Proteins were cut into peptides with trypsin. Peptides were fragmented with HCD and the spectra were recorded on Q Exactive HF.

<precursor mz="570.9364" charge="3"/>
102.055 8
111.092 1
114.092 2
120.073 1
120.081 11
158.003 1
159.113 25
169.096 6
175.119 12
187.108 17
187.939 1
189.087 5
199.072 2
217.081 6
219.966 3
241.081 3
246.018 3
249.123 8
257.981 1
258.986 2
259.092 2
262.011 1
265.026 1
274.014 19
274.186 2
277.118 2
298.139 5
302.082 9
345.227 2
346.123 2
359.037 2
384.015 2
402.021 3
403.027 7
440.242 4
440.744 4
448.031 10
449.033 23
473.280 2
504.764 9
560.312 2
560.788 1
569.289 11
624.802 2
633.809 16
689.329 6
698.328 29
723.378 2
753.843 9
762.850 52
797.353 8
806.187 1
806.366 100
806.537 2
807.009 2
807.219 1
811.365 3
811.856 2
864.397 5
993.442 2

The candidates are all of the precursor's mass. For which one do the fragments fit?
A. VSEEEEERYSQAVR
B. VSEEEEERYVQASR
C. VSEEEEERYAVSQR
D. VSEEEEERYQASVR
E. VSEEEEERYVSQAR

VSEEEEERYSQAVR, listed as A.

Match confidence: firm, 99%
Interpreted peaks:
- immonium E, 102.055
- a2+, 159.113
- b2-H2O+, 169.096
- y1+, 175.119
- b2+, 187.108
- int SE-CO, 189.087
- int SE-H2O, 199.072
- int SE, 217.081
- int EE-H2O, 241.081
- int EE, 259.092
- y2+, 274.186
- b3-H2O+, 298.139
- y3+, 345.227
- int SEE, 346.123
- y7++, 440.242
- y7++ 13C, 440.744
- y4+, 473.280
- y8++, 504.764
- y5+, 560.312
- y9++, 569.289
- y10-H2O++, 624.802
- y10++, 633.809
- y11-H2O++, 689.329
- y11++, 698.328
- y6+, 723.378
- y12-H2O++, 753.843
- y12++, 762.850
- y13-H2O++, 797.353
- y13++, 806.366